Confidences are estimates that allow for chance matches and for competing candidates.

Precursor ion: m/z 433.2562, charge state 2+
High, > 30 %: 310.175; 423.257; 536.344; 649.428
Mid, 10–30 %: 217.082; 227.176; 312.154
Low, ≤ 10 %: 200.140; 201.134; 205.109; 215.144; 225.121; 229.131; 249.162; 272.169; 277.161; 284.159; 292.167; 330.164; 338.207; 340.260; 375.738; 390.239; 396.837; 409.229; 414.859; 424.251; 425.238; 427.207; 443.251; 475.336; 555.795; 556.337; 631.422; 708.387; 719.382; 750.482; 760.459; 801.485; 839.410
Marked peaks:
ion	m/z
y2 +YK	310.175
y3 +L	423.257
y4 +L	536.344
y5 +L	649.428
y6 +T	750.482
y6++	375.738
b2 +DT	217.082
b3 +L	330.164
b4 +L	443.251
b5 +L	556.337
y2-H2O	292.167
b3-H2O	312.154
b4-H2O	425.238
prec-H2O++	424.251
int LL	227.176
int LLL	340.260
int LLY	390.239
Rank 1: DTLLLYK
P(correct): 99%
Precursor error: +2.5 ppm | Explained intensity: 86% | Cleavages seen: 5 of 6 | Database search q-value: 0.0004 | Stretches of unproven order: Y6-K7

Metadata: Sample from Oncorhynchus mykiss. Sample conditions: material: posterior intestinal mucosa; treatment: Yersinia ruckeri biotype 2 (A7959-11) bath exposure; time: 3 days post exposure; extract: FASP tryptic digest. Proteins were subjected to digestion with trypsin. Acquisition was done on TripleTOF 5600.